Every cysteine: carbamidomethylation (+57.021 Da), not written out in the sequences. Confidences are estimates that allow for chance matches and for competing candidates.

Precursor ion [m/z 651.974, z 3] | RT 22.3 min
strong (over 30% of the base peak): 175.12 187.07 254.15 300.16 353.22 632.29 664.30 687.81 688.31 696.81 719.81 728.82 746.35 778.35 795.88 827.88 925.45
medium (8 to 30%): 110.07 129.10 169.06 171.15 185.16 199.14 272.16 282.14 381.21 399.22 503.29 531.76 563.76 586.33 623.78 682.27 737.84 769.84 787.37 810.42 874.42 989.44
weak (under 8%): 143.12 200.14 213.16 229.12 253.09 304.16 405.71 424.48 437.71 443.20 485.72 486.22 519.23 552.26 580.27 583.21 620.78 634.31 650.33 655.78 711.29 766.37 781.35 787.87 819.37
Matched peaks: 175.12 y1 +R, 304.16 y2 +E, 503.29 y4 +AK, 650.33 y5 +M[Oxidation], 874.42 y7 +SH, 437.71 y7^2+, 989.44 y8 +D, 563.76 y9^2+ +H, 620.78 y10^2+ +N, 664.30 y11^2+ +S, 728.82 y12^2+ +E, 778.35 y13^2+ +V, 827.88 y14^2+ +V, 552.26 y14^3+, 187.07 b2 +EG, 300.16 b3 +I, 399.22 b4 +V, 586.33 y5-64, 810.42 y7-64, 405.71 y7-64^2+, 925.45 y8-64, 486.22 y8-18^2+, 531.76 y9-64^2+, 632.29 y11-64^2+, 655.78 y11-17^2+, 696.81 y12-64^2+, 719.81 y12-18^2+, 746.35 y13-64^2+, 769.84 y13-17^2+, 795.88 y14-64^2+, 819.37 y14-17^2+, 169.06 b2-18, 282.14 b3-18, 381.21 b4-18, 272.16 a3, 171.15 internal VV-28, 185.16 internal IV-28, 199.14 internal VV, 200.14 internal AK, 213.16 internal IV, 229.12 internal VE, 253.09 internal HD, 110.07 imm(H)
Candidate: EGIVVESNHDSHM[Oxidation]AKER (confidence 0.99)
Modified residues: oxidation on M13 | Theoretical neutral mass: 1952.9010 Da | Explained intensity: 81% | Cleavages seen: 13 of 16 | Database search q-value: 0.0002 | Source protein: Na(+)/H(+) exchange regulatory cofactor NHE-RF3 (PDZK1, Q5T2W1) | Protein positions: 486-502 | Measured neutral mass: 1952.900 Da | Order taken from the database: E1-G2, S11-H12, A14-K15

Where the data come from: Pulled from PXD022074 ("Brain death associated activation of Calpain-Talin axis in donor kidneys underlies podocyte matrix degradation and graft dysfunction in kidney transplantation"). Species sampled: Homo sapiens. The sample: run type: fraction series; material: kidney cortex biopsy, pooled; fraction: gel slice 11. The protease here was trypsin. Which instrument? Q Exactive HF.